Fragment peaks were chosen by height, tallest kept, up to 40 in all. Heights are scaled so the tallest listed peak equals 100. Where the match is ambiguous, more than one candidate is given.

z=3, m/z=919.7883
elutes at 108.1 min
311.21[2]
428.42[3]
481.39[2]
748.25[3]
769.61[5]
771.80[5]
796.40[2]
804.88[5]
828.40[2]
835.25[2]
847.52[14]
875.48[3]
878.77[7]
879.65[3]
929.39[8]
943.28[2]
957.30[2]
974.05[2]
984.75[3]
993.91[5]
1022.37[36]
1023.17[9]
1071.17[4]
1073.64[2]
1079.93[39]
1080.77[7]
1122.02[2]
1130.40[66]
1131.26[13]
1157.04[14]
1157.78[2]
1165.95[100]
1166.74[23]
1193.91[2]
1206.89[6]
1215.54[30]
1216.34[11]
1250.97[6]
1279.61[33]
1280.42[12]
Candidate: TVGAVATDGETFASATSTGGRWFALAGR
Reliability: 90%
Mods: none
Theoretical neutral mass: 2756.3518 Da
Error: -3.2 ppm
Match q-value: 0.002
Neutral mass: 2756.343 Da
Termini: one end was not made by the enzyme
Residues whose order the peaks leave open: T1-V2, G9-E10, F12-A13, S14-R28
Peaks accounted for:
311.21[2] "?"
428.42[3] "b5"
481.39[2] "b6-H2O"
748.25[3] "?"
769.61[5] "y15²⁺"
771.80[5] "?"
796.40[2] "?"
804.88[5] "?"
828.40[2] "?"
835.25[2] "?"
847.52[14] "y26-H2O³⁺ or y26-NH3³⁺"
875.48[3] "?"
878.77[7] "y17²⁺"
879.65[3] "?"
929.39[8] "y18²⁺"
943.28[2] "?"
957.30[2] "?"
974.05[2] "?"
984.75[3] "?"
993.91[5] "?"
1022.37[36] "y20²⁺"
1023.17[9] "?"
1071.17[4] "?"
1073.64[2] "?"
1079.93[39] "y21²⁺"
1080.77[7] "?"
1122.02[2] "?"
1130.40[66] "y22²⁺"
1131.26[13] "?"
1157.04[14] "y23-NH3²⁺ or y23-H2O²⁺"
1157.78[2] "?"
1165.95[100] "y23²⁺"
1166.74[23] "?"
1193.91[2] "?"
1206.89[6] "?"
1215.54[30] "y24²⁺"
1216.34[11] "?"
1250.97[6] "y25²⁺"
1279.61[33] "y26²⁺"
1280.42[12] "?"

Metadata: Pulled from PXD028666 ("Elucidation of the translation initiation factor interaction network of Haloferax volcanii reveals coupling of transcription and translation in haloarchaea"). The sample originates from Haloferax volcanii. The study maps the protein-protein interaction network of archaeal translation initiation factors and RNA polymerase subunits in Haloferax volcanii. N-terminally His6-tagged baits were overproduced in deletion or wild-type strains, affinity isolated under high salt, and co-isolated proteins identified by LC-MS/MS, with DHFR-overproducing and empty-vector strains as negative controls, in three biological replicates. Experimental condition: material: cytoplasmic extract, nickel affinity eluate; extract: His6-tag co-affinity isolation, tryptic digest. Digestion protease: trypsin. Tandem mass spectra were obtained on LTQ Orbitrap Velos by means of CID fragmentation. Expect fragment mass errors of up to 0.5 m/z.